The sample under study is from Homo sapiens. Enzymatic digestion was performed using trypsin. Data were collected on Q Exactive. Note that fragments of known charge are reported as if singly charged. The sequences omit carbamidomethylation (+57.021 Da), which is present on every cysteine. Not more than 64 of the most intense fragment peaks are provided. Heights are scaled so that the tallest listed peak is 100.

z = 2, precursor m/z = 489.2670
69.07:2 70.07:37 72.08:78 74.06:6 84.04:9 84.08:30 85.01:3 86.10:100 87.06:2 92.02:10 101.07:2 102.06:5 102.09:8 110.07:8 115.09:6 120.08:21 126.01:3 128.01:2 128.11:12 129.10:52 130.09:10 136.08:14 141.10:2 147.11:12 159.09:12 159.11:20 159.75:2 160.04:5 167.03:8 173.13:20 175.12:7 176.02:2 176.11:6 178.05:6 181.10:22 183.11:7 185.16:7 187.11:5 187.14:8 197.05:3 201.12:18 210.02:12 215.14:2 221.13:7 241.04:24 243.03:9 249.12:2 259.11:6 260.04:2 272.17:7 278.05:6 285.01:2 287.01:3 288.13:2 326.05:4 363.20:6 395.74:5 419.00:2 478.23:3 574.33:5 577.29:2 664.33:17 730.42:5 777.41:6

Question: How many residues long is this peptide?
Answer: 9 residues.

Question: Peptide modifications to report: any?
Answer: No, nothing to report.

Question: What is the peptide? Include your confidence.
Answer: VTISVDTSR (secure, 99%)

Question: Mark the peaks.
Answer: 86.10 imm(L/I) | 72.08 imm(V) | 173.13 a2 | 201.12 b2 | 664.33 y6 | 175.12 y1 | 183.11 b2-H2O | 777.41 y7 | 74.06 imm(T) | 363.20 y3 | 478.23 y4 | 577.29 y5

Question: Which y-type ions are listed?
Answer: y1, y3, y4, y5, y6 and y7.

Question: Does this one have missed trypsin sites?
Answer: No missed sites.